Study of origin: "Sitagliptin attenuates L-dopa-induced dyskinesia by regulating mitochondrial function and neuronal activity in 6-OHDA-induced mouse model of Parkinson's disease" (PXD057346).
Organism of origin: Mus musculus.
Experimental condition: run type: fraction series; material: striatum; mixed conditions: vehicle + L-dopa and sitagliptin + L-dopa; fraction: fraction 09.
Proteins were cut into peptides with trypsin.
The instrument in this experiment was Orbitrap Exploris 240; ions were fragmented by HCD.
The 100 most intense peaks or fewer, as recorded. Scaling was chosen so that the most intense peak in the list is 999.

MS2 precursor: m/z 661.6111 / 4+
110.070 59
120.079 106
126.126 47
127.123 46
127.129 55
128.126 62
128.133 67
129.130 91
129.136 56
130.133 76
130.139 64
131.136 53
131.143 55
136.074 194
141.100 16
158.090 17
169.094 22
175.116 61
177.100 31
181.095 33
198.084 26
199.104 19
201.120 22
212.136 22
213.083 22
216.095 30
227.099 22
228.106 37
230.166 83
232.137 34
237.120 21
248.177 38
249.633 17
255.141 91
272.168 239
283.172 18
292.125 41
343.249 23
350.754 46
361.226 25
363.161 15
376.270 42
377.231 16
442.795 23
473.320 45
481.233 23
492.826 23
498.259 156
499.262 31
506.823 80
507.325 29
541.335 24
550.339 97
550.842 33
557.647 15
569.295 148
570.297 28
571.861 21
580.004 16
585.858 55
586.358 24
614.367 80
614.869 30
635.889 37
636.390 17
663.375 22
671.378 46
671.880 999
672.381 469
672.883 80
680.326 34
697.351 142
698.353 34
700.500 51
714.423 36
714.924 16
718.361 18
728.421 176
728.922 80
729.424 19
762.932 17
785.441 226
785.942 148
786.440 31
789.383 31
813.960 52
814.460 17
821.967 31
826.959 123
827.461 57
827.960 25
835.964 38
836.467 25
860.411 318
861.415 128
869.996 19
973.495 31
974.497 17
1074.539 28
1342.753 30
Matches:
* [TMT6plex]-IK[TMT6plex]PSQSAGDINTIYQAPEPR | 0.99
PTMs: a TMT 6/10/11-plex tag on the N-terminus and a TMT 6/10/11-plex tag on K2
Molecular formula: C111[13C]8H193N29[15N]2O36
Calculated monoisotopic mass: 2642.4434 Da
Mass error: -10.6 ppm
Bond coverage: 17 of 19
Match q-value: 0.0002
Organism: Mus musculus
Precursor neutral mass: 2642.415 Da
Residues whose order the peaks leave open: P3-S4, P17-E18
Fragment annotation:
126.126: tag reporter
127.123: tag reporter
127.129: tag reporter
128.126: tag reporter
128.133: tag reporter
129.130: tag reporter
129.136: tag reporter
130.133: tag reporter
130.139: tag reporter
131.136: tag reporter
131.143: tag reporter
136.074: imm Y
141.100: int AP-CO
158.090: y1-NH3
169.094: int AP
175.116: y1
198.084: int SQ-H2O
199.104: int PE-CO
216.095: int SQ
227.099: int PE
230.166: tag ion
249.633: y4++
255.141: y2-NH3
272.168: y2
292.125: int YQ
343.249: b1
350.754: b2++
363.161: int YQA
442.795: b4++
481.233: y4-NH3
498.259: y4
499.262: y4 isotope
506.823: b5++
507.325: b5++ isotope
541.335: b6-H2O++
550.339: b6++
550.842: b6++ isotope
569.295: y5
570.297: y5 isotope
585.858: b7++
586.358: b7++ isotope
614.367: b8++
614.869: b8++ isotope
671.880: b9++
672.381: b9++ isotope
672.883: b9++ 2nd isotope
680.326: y6-NH3
697.351: y6
698.353: y6 isotope
700.500: b2
728.421: b10++
728.922: b10++ isotope
729.424: b10++ 2nd isotope
785.441: b11++
785.942: b11++ isotope
786.440: b11++ 2nd isotope
826.959: b12-H2O++
827.461: b12-H2O++ isotope
827.960: b12-H2O++ 2nd isotope
835.964: b12++
836.467: b12++ isotope
860.411: y7
861.415: y7 isotope
973.495: y8
974.497: y8 isotope
1074.539: y9
1342.753: b9